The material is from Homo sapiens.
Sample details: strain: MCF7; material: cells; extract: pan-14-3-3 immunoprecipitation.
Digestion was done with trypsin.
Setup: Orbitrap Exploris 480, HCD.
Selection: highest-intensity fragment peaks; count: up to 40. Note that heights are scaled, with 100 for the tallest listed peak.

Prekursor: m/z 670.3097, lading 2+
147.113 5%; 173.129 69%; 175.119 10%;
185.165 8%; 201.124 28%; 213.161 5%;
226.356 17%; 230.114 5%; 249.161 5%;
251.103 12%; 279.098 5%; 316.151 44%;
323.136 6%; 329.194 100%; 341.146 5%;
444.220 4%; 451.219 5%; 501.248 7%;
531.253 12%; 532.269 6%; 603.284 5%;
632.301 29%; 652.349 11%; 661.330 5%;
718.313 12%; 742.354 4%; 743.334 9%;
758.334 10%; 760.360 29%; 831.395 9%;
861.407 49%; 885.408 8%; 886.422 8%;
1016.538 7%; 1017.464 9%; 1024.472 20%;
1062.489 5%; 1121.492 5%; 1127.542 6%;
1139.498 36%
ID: SLDYTQTSDPGR 0.99
Modifications: none
Molecular formula: C55H86N16O23
Calculated monoisotopic mass: 1338.6052 Da
Mass error: -0.2 ppm
Share of listed intensity explained: 74%
Protein: Regulator of microtubule dynamics protein 3 (RMDN3, Q96TC7)
Position in protein: 50-61
Measured neutral mass: 1338.605 Da
Cleavage: one end was not made by the enzyme
Identified fragments:
y1 175.12
y3 329.19
y4 444.22
y5 531.25
y6 632.30
y7 760.36
y8 861.41
y9 1024.47
y10 1139.50
b2 201.12
b3 316.15
y7-H2O 742.35
y7-NH3 743.33
y10-H2O 1121.49
a2 173.13
int(TQ) 230.11
int(DY-CO) 251.10
int(DY) 279.10